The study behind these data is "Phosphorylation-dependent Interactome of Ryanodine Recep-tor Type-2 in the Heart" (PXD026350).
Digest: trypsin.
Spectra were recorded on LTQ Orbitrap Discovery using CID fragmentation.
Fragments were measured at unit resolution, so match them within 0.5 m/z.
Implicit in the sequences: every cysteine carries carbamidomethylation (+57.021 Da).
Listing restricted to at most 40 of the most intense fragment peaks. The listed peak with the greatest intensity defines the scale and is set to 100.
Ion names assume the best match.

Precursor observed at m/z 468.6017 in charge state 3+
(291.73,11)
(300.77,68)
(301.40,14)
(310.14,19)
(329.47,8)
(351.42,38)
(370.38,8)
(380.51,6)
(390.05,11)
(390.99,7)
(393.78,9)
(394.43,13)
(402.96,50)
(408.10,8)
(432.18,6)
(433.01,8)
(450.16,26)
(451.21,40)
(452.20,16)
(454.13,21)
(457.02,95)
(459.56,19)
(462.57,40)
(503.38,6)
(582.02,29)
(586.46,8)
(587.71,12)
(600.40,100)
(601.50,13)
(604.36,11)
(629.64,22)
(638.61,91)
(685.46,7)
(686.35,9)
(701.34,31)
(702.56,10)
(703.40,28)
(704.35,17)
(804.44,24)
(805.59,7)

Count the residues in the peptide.
Residue count: 12.

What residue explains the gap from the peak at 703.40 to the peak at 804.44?
The interval measures 101.04 and matches threonine (T), residue mass 101.05.

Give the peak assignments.
300.77 (y5 2+); 351.42 (y6 2+); 393.78 (b7-H2O 2+); 402.96 (b7 2+); 451.21 (b8 2+ or y8 2+); 462.57 (prec-H2O 3+); 587.71 (y10 2+); 600.40 (y5); 601.50 (y5 iso1); 604.36 (b5); 629.64 (b11 2+ or y11-H2O 2+); 638.61 (y11 2+); 685.46 (b6-H2O); 701.34 (y6); 703.40 (b6); 704.35 (b6 iso1); 804.44 (b7); 805.59 (b7 iso1)

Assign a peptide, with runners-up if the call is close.
1) KTWSTVTPEVKK 0.99

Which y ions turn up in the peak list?
y5, y6, y10 and y11.

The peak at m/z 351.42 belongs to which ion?
Ion: y6 2+. m/z: 351.42. Corresponds to the last 6 residues (TPEVKK), charge 2+.